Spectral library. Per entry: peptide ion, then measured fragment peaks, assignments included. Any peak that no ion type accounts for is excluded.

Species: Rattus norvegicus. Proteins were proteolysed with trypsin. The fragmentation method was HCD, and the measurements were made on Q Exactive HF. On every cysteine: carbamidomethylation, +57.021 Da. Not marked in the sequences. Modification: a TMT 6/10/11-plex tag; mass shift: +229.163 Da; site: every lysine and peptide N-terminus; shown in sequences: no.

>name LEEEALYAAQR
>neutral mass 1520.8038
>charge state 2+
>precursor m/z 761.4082
ProductMz,rel_int,assignment
136.0759,47,imm Y
175.1193,53,y1
230.1705,100,intact tag
286.1508,12,y2-NH3
315.2610,17,a1
343.2542,27,b1
472.2980,17,b2
601.3357,13,b3
721.3873,11,y6
730.3883,16,b4
752.4097,14,prec-H2O++
752.9070,19,prec-NH3++
792.4346,13,y7
801.4218,21,b5
914.5047,36,b6
1050.5380,12,y9
1077.5686,18,b7
1179.5557,20,y10
Confidence: 0.99

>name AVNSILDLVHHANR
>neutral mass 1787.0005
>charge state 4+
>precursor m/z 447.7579
ProductMz,rel_int,assignment
110.0717,49,imm H
173.1284,15,int. SI-CO
175.1192,15,y1
201.1234,18,int. SI
229.1184,34,int. LD
230.1704,55,intact tag
249.1339,6,y4++
273.2121,8,a1
275.1253,9,int. HH
301.2081,27,b1
317.6626,47,y5++
342.2039,26,int. ILD
360.1993,32,y3
367.1963,10,y6++
372.2838,6,a2
400.2760,52,b2
423.7389,18,y7++
480.2346,7,y4-NH3
481.2530,34,y8++
497.2594,73,y4
514.3190,69,b3
537.7946,60,y9++
573.3577,21,a4
583.3414,42,b4-H2O
601.3518,100,b4
634.3198,65,y5
697.4161,9,b5-NH3
714.4338,10,b5
733.3801,15,y6
961.4993,6,y8
Confidence: 0.99